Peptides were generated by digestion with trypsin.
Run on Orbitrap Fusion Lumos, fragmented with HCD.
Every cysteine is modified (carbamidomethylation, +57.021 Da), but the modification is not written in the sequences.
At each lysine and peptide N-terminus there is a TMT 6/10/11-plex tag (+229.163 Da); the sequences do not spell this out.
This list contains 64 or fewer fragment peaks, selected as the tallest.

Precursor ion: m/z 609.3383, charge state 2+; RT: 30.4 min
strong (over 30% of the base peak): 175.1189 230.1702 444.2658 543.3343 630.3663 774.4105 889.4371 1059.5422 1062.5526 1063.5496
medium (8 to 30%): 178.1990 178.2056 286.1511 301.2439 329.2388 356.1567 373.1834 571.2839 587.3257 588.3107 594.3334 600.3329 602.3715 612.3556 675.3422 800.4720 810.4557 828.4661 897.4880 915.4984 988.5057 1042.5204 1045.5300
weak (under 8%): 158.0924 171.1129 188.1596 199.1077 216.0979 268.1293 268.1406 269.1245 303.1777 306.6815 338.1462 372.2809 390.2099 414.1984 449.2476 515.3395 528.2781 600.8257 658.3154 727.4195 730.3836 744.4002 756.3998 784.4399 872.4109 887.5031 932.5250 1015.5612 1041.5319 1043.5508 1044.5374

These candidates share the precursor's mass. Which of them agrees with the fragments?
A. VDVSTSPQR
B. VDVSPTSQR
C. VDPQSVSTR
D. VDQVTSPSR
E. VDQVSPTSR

Selected: B, VDVSPTSQR. In terms of matched b and y ions, the counts are 12 for A, 15 for B, 7 for C, 6 for D and 6 for E.

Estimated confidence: 99%
Fragment annotation: 175.12: y1 +R, 303.18: y2 +Q, 390.21: y3 +S, 588.31: y5 +PT, 675.34: y6 +S, 774.41: y7 +V, 889.44: y8 +D, 329.24: b1 +V, 444.27: b2 +D, 543.33: b3 +V, 630.37: b4 +S, 727.42: b5 +P, 828.47: b6 +T, 915.50: b7 +S, 1043.55: b8 +Q, 158.09: y1-NH3, 286.15: y2-NH3, 373.18: y3-NH3, 571.28: y5-NH3, 658.32: y6-NH3, 756.40: y7-H2O, 872.41: y8-NH3, 612.36: b4-H2O, 810.46: b6-H2O, 897.49: b7-H2O, 301.24: a1, 515.34: a3, 602.37: a4, 800.47: a6, 887.50: a7, 1015.56: a8, 600.33: parent-H2O++, 600.83: parent-NH3++, 171.11: PT-CO internal, 199.11: PT internal, 216.10: SQ internal, 414.20: PTSQ internal, 230.17: whole tag